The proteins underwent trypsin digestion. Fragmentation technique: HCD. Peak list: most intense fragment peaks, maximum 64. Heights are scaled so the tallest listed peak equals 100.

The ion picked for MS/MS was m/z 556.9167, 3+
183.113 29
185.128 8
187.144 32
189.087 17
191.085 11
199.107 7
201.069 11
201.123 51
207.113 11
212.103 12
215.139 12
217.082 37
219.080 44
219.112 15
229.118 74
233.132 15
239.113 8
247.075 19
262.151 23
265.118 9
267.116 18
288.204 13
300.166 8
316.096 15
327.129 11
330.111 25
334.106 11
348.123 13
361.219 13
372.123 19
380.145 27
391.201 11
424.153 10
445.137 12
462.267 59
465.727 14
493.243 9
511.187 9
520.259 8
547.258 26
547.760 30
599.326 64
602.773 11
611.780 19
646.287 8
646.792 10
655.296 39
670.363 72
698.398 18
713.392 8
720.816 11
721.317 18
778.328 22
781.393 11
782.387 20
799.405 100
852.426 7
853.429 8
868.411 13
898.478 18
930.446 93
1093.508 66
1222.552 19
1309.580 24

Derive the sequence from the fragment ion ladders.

The neutral mass is 1667.728 Da for the 3+ precursor at m/z 556.9167.

y ladder, starting at 19.018 for water plus a proton, read from the C-terminus:
y2 262.151: +243.133 = a gap consistent with D + K, or R + S
y3 361.219: +99.068 = V
y4 462.267: +101.048 = T
y5 599.326: +137.059 = H
y6 670.363: +71.037 = A
y7 799.405: +129.042 = E
y8 930.446: +131.041 = M
y9 1093.508: +163.062 = Y
y10 1222.552: +129.044 = E
y11 1309.580: +87.028 = S
From the end of the y ladder to the whole peptide (MH+): 359.16 = a gap (residues unknown)

Together the steps give [gap 359.16]SEYMEAHTV[gap 243.133], with each open stretch written as its mass.

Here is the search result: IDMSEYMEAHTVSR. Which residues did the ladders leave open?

359.16 = IDM (calculated 359.151)
243.133 = SR (calculated 243.133)
Its calculated mass is 1667.728 Da, and the precursor gives 1667.728.

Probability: 99%
Peak identities: 189.087 is internal SE-CO; 191.085 is internal MS-CO; 201.069 is internal MS-H2O; 201.123 is a2+; 217.082 is internal SE; 219.080 is internal MS; 229.118 is b2+; 239.113 is internal HT; 247.075 is internal DM; 262.151 is y2+; 300.166 is y5++; 316.096 is internal DMS-H2O; 330.111 is internal MSE-H2O; 334.106 is internal DMS; 348.123 is internal MSE; 361.219 is y3+; 380.145 is internal SEY; 391.201 is y7-H2O++; 424.153 is internal EYM; 462.267 is y4+; 465.727 is y8++; 511.187 is internal MSEY; 547.258 is y9++; 547.760 is y9++ isotope; 599.326 is y5+; 602.773 is y10-H2O++; 611.780 is y10++; 646.287 is y11-H2O++; 646.792 is y11-H2O++ isotope; 655.296 is y11++; 670.363 is y6+; 720.816 is y12++; 721.317 is y12++ isotope; 778.328 is y13++; 781.393 is y7-H2O+; 799.405 is y7+; 930.446 is y8+; 1093.508 is y9+; 1222.552 is y10+; 1309.580 is y11+